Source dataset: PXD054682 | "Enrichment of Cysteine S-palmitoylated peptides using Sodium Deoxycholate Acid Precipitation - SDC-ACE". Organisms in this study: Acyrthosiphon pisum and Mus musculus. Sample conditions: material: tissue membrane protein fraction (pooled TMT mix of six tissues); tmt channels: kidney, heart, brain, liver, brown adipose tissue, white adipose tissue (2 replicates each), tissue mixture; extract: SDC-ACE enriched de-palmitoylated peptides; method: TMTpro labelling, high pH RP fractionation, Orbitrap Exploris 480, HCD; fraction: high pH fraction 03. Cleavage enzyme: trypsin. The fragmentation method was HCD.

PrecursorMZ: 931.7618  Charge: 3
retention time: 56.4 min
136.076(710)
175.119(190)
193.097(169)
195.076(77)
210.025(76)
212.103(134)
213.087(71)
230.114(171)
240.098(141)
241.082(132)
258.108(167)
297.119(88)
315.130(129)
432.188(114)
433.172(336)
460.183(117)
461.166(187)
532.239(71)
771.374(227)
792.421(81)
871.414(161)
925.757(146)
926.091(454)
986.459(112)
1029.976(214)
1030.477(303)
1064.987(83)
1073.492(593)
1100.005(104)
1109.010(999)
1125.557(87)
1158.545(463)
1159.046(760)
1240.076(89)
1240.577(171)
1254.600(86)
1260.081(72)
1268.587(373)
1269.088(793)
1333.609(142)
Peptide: QEGYVASSTEAEMRETTMTSSTQIR (99%)
Molecular formula: C112H185N33O46S2
Monoisotopic mass: 2792.2593 Da
Mass error: +1.5 ppm
Share of listed intensity explained: 88%
Bonds covered: 13 of 24
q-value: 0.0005
Observed mass: 2792.264 Da
What each peak is: 175.119: y1 +R; 792.421: y7; 1125.557: y10 +TTM; 1254.600: y11 +E; 771.374: y13^2 +MR; 871.414: y15^2 +AE; 986.459: y17^2 +TE; 1029.976: y18^2 +S; 1073.492: y19^2 +S; 1109.010: y20^2 +A; 1158.545: y21^2 +V; 1240.076: y22^2 +Y; 1268.587: y23^2 +G; 258.108: b2 +QE; 315.130: b3 +G; 1064.987: y19-17^2; 1100.005: y20-18^2; 1260.081: y23-17^2; 240.098: b2-18; 241.082: b2-17; 297.119: b3-18; 460.183: b4-18; 461.166: b4-17; 230.114: a2; 925.757: precursor-18^3; 926.091: precursor-17^3; 136.076: Imm-Y; 1030.477: y18^2 iso1; 1159.046: y21^2 iso1; 1240.577: y22^2 iso1; 1269.088: y23^2 iso1